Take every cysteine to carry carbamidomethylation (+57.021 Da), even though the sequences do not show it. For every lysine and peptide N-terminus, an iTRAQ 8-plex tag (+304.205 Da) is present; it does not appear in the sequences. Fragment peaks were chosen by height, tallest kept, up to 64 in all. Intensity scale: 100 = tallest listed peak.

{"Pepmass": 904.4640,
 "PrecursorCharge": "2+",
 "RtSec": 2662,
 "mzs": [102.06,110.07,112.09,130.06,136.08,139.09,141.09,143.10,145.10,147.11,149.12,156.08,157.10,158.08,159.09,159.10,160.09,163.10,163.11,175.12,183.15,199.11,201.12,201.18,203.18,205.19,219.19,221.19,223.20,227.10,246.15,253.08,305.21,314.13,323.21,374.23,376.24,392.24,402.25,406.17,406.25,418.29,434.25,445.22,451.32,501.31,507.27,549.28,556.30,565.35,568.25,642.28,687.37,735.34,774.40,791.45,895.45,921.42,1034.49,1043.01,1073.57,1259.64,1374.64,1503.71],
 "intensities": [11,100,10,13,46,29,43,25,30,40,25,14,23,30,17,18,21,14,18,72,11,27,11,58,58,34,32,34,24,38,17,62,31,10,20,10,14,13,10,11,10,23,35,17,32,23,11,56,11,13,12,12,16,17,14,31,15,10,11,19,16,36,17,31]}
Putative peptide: EDGEWLSGEVGIGR
Est. probability: 0.99
Modifications: only the fixed ones
Bond coverage: 9 of 13
Taxon: Penaeus vannamei
Order taken from the database: G3-E4, G8-E9, G11-G13
Peak assignments:
ion	m/z
Imm-E	102.06
Imm-R-NH3	112.09
Imm-W	159.09
y1	175.12
y4	402.25
a1	406.25
b1	434.25
y5	501.31
b2	549.28
y7	687.37
b4	735.34
y8	774.40
parent-H2O(2+)	895.45
b5	921.42
b6	1034.49
y10	1073.57
y12	1259.64
y13	1374.64

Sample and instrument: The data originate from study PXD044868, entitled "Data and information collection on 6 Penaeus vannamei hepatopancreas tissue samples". The sample comes from Penaeus vannamei. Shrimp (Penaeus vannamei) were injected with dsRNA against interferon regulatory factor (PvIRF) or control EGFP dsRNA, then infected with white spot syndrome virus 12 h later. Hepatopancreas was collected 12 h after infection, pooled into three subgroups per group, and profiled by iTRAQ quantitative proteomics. The sample: material: hepatopancreas; treatment: white spot syndrome virus infection; time: 12 h post infection. The digestion used trypsin. Instrument: Q Exactive HF.